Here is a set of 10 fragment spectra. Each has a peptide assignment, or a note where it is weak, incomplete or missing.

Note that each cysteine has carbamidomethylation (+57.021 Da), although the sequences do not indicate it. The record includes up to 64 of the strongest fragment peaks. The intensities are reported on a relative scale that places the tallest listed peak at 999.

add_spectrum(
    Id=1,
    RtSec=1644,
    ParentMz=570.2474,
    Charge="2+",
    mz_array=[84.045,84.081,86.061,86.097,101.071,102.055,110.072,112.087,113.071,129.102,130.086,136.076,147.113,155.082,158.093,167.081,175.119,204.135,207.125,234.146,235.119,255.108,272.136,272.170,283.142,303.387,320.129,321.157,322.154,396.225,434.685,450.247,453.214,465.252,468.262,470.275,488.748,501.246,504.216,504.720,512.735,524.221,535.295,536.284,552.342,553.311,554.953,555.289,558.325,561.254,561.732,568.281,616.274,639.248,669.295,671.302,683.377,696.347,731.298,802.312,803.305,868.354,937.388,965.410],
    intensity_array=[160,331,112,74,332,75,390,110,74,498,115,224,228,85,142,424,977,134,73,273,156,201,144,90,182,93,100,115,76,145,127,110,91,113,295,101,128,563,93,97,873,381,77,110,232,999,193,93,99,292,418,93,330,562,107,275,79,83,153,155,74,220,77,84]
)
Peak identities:
y(1): 175.119
y(3): 501.246
y(4): 616.274
y(5): 731.298
y(6): 868.354
y(6) 2+: 434.685
y(7) 2+: 512.735
b(2): 272.136
b(4): 524.221
b(5): 639.248
b(5) 2+: 320.129
b(6): 802.312
y(1)-NH3: 158.093
y(2)-NH3: 321.157
y(7)-NH3 2+: 504.216
b(2)-NH3: 255.108
precursor-NH3 2+: 561.732
imm. H: 110.072
imm. R-NH3: 112.087
imm. Y: 136.076
y(7)-NH3 2+ isotope: 504.720
Assignment: DRHDDYYR
Posterior probability: 0.99
Other possibilities: n/a
Monoisotopic mass: 1138.4792 Da | Bond coverage: 7 of 7 | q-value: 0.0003

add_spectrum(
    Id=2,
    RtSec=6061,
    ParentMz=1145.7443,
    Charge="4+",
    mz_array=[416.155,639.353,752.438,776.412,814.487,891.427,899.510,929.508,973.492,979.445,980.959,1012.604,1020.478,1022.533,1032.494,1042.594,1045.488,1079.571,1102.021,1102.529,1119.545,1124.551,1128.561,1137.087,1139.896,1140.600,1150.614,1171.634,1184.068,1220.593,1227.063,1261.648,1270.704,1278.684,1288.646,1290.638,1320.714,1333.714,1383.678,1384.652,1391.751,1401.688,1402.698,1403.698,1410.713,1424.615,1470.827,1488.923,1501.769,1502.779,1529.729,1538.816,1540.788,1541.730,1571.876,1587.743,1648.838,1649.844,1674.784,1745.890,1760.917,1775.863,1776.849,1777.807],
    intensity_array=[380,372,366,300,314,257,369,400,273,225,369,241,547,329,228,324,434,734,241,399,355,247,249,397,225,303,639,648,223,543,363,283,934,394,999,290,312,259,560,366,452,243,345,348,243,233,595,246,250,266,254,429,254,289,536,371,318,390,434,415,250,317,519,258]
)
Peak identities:
y(6): 776.412
y(7): 891.427
y(8): 1020.478
y(9): 1119.545
y(10): 1220.593
y(11): 1383.678
y(13): 1587.743
y(14): 1674.784
y(18) 2+: 980.959
y(19) 2+: 1045.488
y(20) 2+: 1102.021
y(22) 2+: 1227.063
y(9)-NH3: 1102.529
Assignment: EEMGDESEEFLQVFDNDISYIEGGTASGFYTVEDTHYVTR
Posterior probability: 0.90
Other possibilities: n/a
Monoisotopic mass: 4578.9809 Da | Bond coverage: 12 of 39 | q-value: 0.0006

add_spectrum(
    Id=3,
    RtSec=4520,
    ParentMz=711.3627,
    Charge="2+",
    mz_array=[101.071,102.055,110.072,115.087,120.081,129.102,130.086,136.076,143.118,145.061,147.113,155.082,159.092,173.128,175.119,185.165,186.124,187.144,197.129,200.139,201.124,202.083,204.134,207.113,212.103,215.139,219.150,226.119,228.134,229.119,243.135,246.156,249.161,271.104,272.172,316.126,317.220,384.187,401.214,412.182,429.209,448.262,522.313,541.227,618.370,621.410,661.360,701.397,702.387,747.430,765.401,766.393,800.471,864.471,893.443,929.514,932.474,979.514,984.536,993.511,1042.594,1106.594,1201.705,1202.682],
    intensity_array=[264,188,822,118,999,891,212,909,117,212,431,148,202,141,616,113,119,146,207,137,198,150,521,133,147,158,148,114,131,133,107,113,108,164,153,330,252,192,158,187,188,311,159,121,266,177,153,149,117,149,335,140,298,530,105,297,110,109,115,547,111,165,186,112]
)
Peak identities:
y(1): 147.113
y(2): 204.134
y(3): 317.220
y(4): 448.262
y(6): 618.370
y(7): 765.401
y(8): 864.471
y(9): 993.511
y(10): 1106.594
b(2): 145.061
b(3): 202.083
b(4): 316.126
b(5): 429.209
y(1)-H2O: 129.102
y(1)-NH3: 130.086
y(2)-H2O: 186.124
y(8)-CH4SO: 800.471
y(9)-CH4SO: 929.514
y(10)-CH4SO: 1042.594
b(5)-NH3: 412.182
b(6)-NH3: 541.227
a(5): 401.214
imm. E: 102.055
Assignment: SGGNLEVM[Oxidation]GLMLGK
Posterior probability: 0.99
Other possibilities: n/a
Monoisotopic mass: 1420.7054 Da | Bond coverage: 11 of 13 | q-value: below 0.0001

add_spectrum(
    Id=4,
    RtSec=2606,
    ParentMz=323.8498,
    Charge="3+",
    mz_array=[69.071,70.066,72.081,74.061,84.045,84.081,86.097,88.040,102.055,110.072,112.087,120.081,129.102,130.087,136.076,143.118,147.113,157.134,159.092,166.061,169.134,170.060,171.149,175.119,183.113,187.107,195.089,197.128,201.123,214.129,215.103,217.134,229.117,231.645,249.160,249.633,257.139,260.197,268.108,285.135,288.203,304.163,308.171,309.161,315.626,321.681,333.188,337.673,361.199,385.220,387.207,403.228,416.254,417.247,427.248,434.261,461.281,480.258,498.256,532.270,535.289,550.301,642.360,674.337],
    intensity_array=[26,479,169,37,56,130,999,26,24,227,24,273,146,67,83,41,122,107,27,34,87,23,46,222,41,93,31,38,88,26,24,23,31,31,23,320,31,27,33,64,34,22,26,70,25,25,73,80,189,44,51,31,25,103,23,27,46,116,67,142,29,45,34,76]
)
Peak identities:
y(1): 175.119
y(3): 333.188
y(4): 480.258
y(5) 2+: 309.161
y(6): 674.337
y(6) 2+: 337.673
y(7) 2+: 387.207
b(2): 197.128
a(2): 169.134
imm. P: 70.066
imm. V: 72.081
imm. H: 110.072
imm. R-NH3: 112.087
imm. F: 120.081
Assignment: PVVGHFSAR
Posterior probability: 0.80
Other possibilities: IDVAHVTSK (0.15)

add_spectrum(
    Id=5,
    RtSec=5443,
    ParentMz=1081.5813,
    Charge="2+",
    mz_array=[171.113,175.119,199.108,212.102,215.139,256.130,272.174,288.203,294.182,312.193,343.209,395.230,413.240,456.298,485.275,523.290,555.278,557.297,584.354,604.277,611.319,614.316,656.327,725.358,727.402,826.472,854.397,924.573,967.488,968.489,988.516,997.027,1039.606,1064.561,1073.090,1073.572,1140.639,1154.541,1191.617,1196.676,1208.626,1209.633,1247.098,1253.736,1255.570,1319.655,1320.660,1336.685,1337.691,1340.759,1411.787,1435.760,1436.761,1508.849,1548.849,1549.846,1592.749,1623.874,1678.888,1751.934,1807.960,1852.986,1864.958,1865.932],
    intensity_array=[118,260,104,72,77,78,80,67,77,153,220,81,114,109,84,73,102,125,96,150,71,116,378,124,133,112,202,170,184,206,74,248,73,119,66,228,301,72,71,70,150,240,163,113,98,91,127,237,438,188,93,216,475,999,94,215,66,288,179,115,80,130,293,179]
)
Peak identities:
y(1): 175.119
y(5): 611.319
y(6): 725.358
y(7): 854.397
y(8): 967.488
y(10): 1208.626
y(11): 1336.685
y(12): 1435.760
y(13): 1548.849
b(2): 171.113
b(5): 485.275
b(6): 614.316
b(7): 727.402
b(8): 826.472
y(10)-NH3: 1191.617
y(11)-NH3: 1319.655
b(10)-H2O: 1064.561
y(8) isotope: 968.489
y(11)-NH3 isotope: 1320.660
Assignment: GIKGEEIVQQLIENSTTFR
Posterior probability: 0.99
Other possibilities: n/a
Monoisotopic mass: 2161.1379 Da | Bond coverage: 11 of 18 | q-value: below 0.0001

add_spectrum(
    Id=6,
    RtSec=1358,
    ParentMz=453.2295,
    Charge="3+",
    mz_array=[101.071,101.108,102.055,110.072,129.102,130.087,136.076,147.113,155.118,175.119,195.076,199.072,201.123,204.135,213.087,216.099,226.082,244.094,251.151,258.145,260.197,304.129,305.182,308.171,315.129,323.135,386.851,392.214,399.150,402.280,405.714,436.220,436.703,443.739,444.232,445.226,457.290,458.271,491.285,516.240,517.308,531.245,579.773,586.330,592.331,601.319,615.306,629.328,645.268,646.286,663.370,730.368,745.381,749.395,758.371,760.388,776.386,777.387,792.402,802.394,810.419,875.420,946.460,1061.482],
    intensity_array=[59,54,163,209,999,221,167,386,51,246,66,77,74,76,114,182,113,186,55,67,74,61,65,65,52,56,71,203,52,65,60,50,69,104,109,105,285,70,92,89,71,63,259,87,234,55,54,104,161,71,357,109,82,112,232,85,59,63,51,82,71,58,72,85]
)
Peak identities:
y(1): 175.119
y(3): 402.280
y(4): 517.308
y(6): 760.388
y(7): 875.420
y(8): 946.460
y(9): 1061.482
y(9) 2+: 531.245
y(10) 2+: 579.773
y(10) 3+: 386.851
a(1): 101.108
imm. Q: 101.071
Assignment: KAPDADDQDVKR
Posterior probability: 0.90
Other possibilities: n/a
Monoisotopic mass: 1356.6634 Da | Bond coverage: 8 of 11 | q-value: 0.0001

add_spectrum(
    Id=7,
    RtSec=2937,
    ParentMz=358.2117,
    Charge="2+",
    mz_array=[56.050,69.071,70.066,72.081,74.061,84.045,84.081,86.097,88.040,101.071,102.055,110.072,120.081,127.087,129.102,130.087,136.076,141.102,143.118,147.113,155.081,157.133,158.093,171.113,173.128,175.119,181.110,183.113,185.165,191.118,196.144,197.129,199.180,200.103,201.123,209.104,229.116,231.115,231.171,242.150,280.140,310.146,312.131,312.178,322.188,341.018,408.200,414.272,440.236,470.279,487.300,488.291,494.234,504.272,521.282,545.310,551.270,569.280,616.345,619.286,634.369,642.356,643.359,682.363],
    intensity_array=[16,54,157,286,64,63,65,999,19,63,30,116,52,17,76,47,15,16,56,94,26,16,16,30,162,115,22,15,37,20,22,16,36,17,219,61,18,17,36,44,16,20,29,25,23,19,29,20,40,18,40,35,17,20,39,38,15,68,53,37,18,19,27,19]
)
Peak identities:
y(1): 147.113
y(4): 488.291
y(5): 545.310
y(6): 616.345
b(2): 171.113
y(1)-H2O: 129.102
y(1)-NH3: 130.087
y(4)-H2O: 470.279
a(2): 143.118
imm. P: 70.066
imm. V: 72.081
imm. K-NH3: 84.081
imm. F: 120.081
Assignment: VAGPPFK
Posterior probability: 0.95
Other possibilities: n/a
Monoisotopic mass: 714.4065 Da | Bond coverage: 4 of 6 | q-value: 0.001

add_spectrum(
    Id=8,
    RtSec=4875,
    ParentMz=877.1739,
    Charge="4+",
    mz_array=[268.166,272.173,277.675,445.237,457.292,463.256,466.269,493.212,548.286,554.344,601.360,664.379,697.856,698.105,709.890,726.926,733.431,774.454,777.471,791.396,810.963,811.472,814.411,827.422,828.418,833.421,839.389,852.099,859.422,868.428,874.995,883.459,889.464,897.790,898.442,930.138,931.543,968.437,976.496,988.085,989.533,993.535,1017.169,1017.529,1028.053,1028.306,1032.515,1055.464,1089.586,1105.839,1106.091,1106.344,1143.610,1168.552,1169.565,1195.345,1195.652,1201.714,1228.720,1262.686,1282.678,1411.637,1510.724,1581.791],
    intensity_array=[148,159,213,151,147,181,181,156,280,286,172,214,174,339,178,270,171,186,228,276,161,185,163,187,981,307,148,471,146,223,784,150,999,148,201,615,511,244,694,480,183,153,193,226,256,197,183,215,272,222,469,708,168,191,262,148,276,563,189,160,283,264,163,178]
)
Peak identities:
y(5): 463.256
y(9): 889.464
y(9) 2+: 445.237
y(10): 976.496
y(11): 1089.586
y(15): 1581.791
y(15) 2+: 791.396
y(23) 2+: 1169.565
b(8): 839.389
b(9): 968.437
b(10): 1055.464
b(11): 1168.552
b(13): 1411.637
b(14): 1510.724
internal-PTFM[Oxidation]: 493.212
Assignment: GISEDSHLESLQDVGQSAAPTFM[Oxidation]ISPETVTGTGK
Posterior probability: 0.90
Other possibilities: n/a
Monoisotopic mass: 3504.6566 Da | Bond coverage: 11 of 33 | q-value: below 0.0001

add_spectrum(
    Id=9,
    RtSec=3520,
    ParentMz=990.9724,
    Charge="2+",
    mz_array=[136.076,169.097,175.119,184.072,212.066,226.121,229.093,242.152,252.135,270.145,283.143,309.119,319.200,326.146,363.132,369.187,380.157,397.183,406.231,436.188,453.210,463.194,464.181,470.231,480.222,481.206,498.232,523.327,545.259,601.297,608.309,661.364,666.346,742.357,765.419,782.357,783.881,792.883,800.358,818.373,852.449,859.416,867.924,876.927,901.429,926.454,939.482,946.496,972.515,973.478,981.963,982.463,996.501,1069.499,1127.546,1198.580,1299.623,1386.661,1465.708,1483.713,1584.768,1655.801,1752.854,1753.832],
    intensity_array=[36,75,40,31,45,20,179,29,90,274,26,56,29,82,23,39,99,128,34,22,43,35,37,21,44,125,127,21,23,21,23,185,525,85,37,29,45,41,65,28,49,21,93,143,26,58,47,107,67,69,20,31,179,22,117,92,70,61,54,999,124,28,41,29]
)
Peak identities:
y(3): 319.200
y(4): 406.231
y(6): 666.346
y(7): 765.419
y(8): 852.449
y(9): 939.482
y(10): 996.501
y(11): 1127.546
y(12): 1198.580
y(13): 1299.623
y(14): 1386.661
y(15): 1483.713
y(15) 2+: 742.357
y(16): 1584.768
y(16) 2+: 792.883
y(17): 1655.801
y(18): 1752.854
y(18) 2+: 876.927
b(2): 229.093
b(3): 326.146
b(4): 397.183
b(5): 498.232
y(15)-H2O: 1465.708
y(16)-H2O 2+: 783.881
y(18)-H2O 2+: 867.924
b(2)-NH3: 212.066
b(3)-NH3: 309.119
b(4)-NH3: 380.157
b(5)-H2O: 480.222
b(5)-NH3: 481.206
a(4): 369.187
precursor-H2O 2+: 981.963
precursor-NH3 2+: 982.463
internal-PA: 169.097
internal-PAT-H2O: 252.135
internal-PAT: 270.145
internal-NPA: 283.143
internal-MGSS: 363.132
imm. Y: 136.076
Assignment: NNPATPSTAMGSSVPYSTAK
Posterior probability: 0.99
Other possibilities: n/a
Monoisotopic mass: 1979.9259 Da | Bond coverage: 15 of 19 | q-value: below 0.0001

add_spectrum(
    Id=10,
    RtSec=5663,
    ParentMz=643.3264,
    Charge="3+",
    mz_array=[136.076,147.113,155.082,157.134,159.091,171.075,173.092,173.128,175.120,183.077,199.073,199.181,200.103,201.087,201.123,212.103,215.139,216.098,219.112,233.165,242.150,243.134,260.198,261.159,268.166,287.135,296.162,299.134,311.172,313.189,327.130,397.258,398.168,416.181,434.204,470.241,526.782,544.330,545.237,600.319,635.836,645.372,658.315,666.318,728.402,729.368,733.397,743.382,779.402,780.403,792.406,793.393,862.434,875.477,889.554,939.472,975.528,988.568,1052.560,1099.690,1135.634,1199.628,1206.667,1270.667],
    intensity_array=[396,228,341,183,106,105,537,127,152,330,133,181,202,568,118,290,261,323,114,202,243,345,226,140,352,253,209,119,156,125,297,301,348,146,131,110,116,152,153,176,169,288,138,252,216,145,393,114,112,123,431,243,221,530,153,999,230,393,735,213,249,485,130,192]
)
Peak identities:
y(1): 147.113
y(2): 260.198
y(3): 397.258
y(4): 544.330
y(5): 645.372
y(6): 792.406
y(7): 939.472
y(7) 2+: 470.241
y(8): 1052.560
y(8) 2+: 526.782
y(9): 1199.628
y(9) 2+: 600.319
y(10): 1270.667
y(10) 2+: 635.836
y(13) 2+: 743.382
b(2): 201.087
y(7)-CH4SO: 875.477
y(8)-CH4SO: 988.568
y(9)-CH4SO: 1135.634
y(10)-CH4SO: 1206.667
b(2)-H2O: 183.077
b(3)-H2O: 296.162
a(2): 173.092
internal-GAA: 200.103
internal-IE-CO: 215.139
internal-SGA: 216.098
internal-AF: 219.112
internal-FL-CO: 233.165
internal-IE: 243.134
internal-FL: 261.159
internal-SGAA: 287.135
Assignment: EAIESGAAFLFM[Oxidation]TFHLK
Posterior probability: 0.99
Other possibilities: n/a
Monoisotopic mass: 1926.9550 Da | Bond coverage: 12 of 16 | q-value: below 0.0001

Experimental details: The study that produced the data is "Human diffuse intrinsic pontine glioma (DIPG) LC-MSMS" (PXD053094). Source organism: Homo sapiens. The sample was digested using trypsin. Data were collected with HCD fragmentation on Q Exactive HF.